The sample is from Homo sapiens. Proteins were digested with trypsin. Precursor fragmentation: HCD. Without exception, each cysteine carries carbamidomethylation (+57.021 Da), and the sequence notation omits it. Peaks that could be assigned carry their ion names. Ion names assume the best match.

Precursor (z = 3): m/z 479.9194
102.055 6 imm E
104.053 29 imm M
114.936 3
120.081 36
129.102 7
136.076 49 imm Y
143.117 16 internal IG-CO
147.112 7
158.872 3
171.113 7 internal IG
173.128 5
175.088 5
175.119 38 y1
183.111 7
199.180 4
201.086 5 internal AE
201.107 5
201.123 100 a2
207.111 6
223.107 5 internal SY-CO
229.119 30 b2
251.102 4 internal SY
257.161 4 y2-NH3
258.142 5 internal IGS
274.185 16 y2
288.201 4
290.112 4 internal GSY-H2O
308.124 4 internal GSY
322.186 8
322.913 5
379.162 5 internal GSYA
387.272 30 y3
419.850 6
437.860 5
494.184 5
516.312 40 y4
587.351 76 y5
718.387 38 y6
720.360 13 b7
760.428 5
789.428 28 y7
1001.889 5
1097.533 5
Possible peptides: {"DLIGSYAMAELVR": 0.99}
Formula: C63H104N16O20S
Error: +2.1 ppm
Intensity explained: 80%
From protein: Splicing regulator ARVCF (ARVCF, O00192)
Protein's organism: Homo sapiens
Neutral mass: 1436.736 Da
Order not shown by the fragments: D1-L2, I3-Y6